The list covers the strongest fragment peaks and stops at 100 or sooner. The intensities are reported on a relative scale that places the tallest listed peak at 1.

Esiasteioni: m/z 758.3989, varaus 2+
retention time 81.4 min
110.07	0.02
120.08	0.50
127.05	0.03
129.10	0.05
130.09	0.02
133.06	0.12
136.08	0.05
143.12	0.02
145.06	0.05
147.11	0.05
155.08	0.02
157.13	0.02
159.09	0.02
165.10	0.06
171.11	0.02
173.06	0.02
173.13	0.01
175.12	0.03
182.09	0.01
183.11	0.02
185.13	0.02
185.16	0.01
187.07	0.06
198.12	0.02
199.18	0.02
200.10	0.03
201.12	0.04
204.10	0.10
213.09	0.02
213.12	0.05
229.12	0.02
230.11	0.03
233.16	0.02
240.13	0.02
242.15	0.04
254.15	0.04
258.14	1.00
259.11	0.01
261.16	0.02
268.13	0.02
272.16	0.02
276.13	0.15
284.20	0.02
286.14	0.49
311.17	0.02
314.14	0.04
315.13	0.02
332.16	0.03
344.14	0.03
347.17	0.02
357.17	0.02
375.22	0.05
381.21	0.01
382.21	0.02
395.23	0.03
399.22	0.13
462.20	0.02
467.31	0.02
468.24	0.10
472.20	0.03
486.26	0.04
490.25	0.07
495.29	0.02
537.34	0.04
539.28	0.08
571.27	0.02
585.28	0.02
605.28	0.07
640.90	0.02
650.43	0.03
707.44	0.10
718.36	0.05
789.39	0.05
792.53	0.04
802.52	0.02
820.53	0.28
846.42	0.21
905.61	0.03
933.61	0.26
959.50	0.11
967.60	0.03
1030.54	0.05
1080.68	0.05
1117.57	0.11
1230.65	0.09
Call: [+57.0215]-DILSAIGALDDVEK (prob. 65%); or D[+57.0215]ILSAIGALDDVEK (prob. 25%)
The doubt is over which residue is modified.
Neutral mass: 1514.783 Da
Assigned peaks (first sequence): {"y1-H2O+": 129.10, "y1-NH3+": 130.09, "int(IG-CO)": 143.12, "a1+": 145.06, "y1+": 147.11, "int(AI-CO)": 157.13, "int(IG)": 171.11, "b1+": 173.06, "int(LS-CO)": 173.13, "int(LS-H2O)": 183.11, "int(AI)": 185.13, "int(LS)": 201.12, "int(LD)": 229.12, "int(AIG)": 242.15, "int(LSA-H2O)": 254.15, "a2+": 258.14, "b2-H2O+": 268.13, "int(LSA)": 272.16, "b2+": 286.14, "int(LDD)": 344.14, "int(GALD)": 357.17, "y3+": 375.22, "b3-H2O+": 381.21, "b3+": 399.22, "b4-H2O+": 468.24, "b4+": 486.26, "y4+": 490.25, "b5-H2O+": 539.28, "y5+": 605.28, "y6+": 718.36, "y7+": 789.39, "y8+": 846.42, "y9+": 959.50, "y10+": 1030.54, "y11+": 1117.57, "y12+": 1230.65}

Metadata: The biological material was derived from Phaeodactylum tricornutum. Recorded for this sample: material: cells. Proteins were subjected to digestion with trypsin. The instrument in this experiment was Q Exactive Plus.